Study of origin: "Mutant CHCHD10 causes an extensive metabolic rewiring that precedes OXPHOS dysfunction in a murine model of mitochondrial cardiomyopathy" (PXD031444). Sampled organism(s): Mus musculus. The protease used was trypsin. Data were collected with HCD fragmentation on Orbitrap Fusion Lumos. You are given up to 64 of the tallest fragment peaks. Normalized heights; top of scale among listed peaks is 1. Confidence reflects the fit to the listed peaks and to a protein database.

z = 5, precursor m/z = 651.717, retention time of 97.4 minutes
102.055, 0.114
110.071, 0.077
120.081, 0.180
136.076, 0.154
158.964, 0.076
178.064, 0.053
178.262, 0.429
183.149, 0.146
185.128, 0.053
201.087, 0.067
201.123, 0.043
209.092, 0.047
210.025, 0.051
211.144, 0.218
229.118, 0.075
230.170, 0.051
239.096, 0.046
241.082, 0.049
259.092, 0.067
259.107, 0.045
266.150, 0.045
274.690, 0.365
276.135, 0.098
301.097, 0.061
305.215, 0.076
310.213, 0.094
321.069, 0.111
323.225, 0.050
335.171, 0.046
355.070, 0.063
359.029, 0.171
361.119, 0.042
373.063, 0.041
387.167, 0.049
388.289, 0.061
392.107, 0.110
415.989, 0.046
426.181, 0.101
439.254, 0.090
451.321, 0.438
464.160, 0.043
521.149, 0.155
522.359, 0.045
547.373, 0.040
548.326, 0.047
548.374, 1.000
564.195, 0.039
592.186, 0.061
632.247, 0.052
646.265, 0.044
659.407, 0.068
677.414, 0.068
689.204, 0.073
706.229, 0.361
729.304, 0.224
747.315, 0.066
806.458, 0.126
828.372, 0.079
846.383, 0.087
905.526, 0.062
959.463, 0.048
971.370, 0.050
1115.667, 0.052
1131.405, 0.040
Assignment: C[Carbamidomethyl]C[Carbamidomethyl]AEANPPAC[Carbamidomethyl]YGTVLAEFQPLVEEPK[TMTpro]
ID confidence: almost certain, 99%
Bonds covered: 13 of 25; Source protein: Albumin (Alb, P07724); Protein positions: 384-409
Identified fragments:
| m/z | ion |
|---|---|
| 102.055 | Imm-E |
| 120.081 | Imm-F |
| 136.076 | Imm-Y |
| 183.149 | internal-PL-CO |
| 185.128 | internal-LA |
| 201.087 | internal-AE |
| 201.123 | internal-TV |
| 211.144 | internal-PL |
| 229.118 | internal-VE |
| 241.082 | internal-EE-H2O |
| 259.092 | internal-EE |
| 266.150 | internal-PPA |
| 274.690 | y(2)++ |
| 276.135 | internal-FQ |
| 305.215 | cleaved tag |
| 310.213 | internal-PLV |
| 321.069 | b(2) |
| 361.119 | internal-C[Carbamidomethyl]AE |
| 392.107 | b(3) |
| 426.181 | internal-PPAC[Carbamidomethyl] |
| 439.254 | internal-PLVE |
| 451.321 | y(1) |
| 521.149 | b(4) |
| 548.374 | y(2) |
| 564.195 | a(5) |
| 592.186 | b(5) |
| 646.265 | internal-PPAC[Carbamidomethyl]YG |
| 659.407 | y(3)-H2O |
| 677.414 | y(3) |
| 689.204 | b(6)-NH3 |
| 706.229 | b(6) |
| 806.458 | y(4) |
| 905.526 | y(5) |
| 971.370 | b(9) |
| 1115.667 | y(7) |
| 1131.405 | b(10) |